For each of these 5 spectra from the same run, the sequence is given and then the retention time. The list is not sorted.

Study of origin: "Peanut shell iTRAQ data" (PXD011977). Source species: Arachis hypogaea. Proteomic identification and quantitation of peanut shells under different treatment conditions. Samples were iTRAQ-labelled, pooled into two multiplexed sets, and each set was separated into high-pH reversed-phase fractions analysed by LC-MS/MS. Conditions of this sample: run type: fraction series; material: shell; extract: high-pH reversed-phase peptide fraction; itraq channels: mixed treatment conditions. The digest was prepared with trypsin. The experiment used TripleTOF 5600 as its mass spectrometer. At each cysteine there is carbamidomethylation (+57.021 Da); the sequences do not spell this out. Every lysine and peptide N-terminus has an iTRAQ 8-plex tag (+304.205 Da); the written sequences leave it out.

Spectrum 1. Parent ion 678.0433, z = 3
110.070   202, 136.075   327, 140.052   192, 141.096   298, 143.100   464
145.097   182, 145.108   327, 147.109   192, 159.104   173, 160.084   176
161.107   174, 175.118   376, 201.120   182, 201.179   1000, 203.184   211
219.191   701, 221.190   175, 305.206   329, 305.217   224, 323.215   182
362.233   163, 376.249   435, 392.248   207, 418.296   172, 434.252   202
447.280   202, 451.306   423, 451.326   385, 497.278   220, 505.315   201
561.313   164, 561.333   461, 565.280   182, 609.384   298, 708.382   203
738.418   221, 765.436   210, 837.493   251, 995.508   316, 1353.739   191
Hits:
  AANFGTEVTVEGTK: 99%
Annotated peaks: {"376.25": "b1", "447.28": "b2", "451.33": "y1", "561.33": "b3", "609.38": "y3", "738.42": "y4", "837.49": "y5", "995.51": "b7"}
tR = 16.6 min

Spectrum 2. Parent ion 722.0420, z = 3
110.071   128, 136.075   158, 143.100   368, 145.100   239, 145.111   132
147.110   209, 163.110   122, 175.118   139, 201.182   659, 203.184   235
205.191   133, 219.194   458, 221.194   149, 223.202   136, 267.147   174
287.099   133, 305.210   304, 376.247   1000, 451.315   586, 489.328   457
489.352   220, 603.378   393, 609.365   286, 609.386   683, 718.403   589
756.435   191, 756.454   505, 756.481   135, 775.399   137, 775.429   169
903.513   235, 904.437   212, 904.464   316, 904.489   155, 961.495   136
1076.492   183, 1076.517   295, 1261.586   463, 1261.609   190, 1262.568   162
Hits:
  ALNDGEGDNAFFGTK: 99%
Annotated peaks: {"287.10": "internal NDG", "305.21": "intact tag", "376.25": "b1", "451.32": "y1", "489.33": "b2", "603.38": "b3", "609.39": "y3", "718.40": "b4", "756.45": "y4", "775.43": "b5", "903.51": "y5", "904.46": "b6", "961.50": "b7", "1076.52": "b8", "1261.59": "b10"}
tR = 22.1 min

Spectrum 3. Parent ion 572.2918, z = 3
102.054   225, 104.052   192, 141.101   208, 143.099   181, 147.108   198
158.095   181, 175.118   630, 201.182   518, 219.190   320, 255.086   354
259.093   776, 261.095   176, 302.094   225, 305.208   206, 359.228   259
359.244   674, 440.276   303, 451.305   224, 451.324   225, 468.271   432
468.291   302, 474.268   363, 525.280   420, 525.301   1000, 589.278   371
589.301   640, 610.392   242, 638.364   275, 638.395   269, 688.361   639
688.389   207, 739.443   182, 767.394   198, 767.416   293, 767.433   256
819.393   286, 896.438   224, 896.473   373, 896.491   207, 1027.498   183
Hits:
  YGLEEMVDDAIR: 99%
Annotated peaks: {"102.05": "E immonium", "104.05": "M immonium", "158.10": "y1-17", "175.12": "y1", "259.09": "internal EE", "359.24": "y3", "440.28": "a1", "468.27": "b1", "474.27": "y4", "525.30": "b2", "589.30": "y5", "610.39": "a3", "688.36": "y6", "767.42": "b4", "819.39": "y7", "896.47": "b5", "1027.50": "b6"}
tR = 43.3 min

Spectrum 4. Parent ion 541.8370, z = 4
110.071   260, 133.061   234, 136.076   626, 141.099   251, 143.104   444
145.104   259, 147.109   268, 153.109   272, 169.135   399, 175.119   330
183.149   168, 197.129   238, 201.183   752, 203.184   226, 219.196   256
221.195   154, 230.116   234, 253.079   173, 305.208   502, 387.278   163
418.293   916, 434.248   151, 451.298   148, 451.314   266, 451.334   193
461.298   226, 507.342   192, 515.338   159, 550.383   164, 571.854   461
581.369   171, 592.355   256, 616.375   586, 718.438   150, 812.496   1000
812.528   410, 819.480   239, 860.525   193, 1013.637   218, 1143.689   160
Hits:
  LYKEPIPVTQLVR: 99%
Annotated peaks: {"136.08": "Y immonium", "175.12": "y1", "387.28": "y3", "418.29": "b1", "507.34": "b3^2", "515.34": "y4", "571.85": "b4^2", "581.37": "b2", "616.38": "y5", "812.50": "y7"}
tR = 26.2 min

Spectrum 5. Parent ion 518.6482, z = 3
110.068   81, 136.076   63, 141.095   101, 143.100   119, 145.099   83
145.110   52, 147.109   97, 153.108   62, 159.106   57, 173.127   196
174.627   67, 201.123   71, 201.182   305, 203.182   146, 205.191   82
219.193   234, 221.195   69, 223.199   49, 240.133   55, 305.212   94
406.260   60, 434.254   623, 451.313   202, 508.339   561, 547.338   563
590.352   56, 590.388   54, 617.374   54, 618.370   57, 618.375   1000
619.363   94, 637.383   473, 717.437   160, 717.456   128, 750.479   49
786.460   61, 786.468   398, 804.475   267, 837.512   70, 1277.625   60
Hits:
  ELAVSIEGK: 99%
Annotated peaks: {"173.13": "internal SI-28", "201.12": "internal SI", "305.21": "intact tag", "406.26": "a1", "434.25": "b1", "451.31": "y1", "508.34": "y2", "547.34": "b2", "590.39": "a3", "618.38": "b3", "619.36": "y3-18", "637.38": "y3", "717.44": "b4", "786.47": "b5-18", "804.48": "b5"}
tR = 18.1 min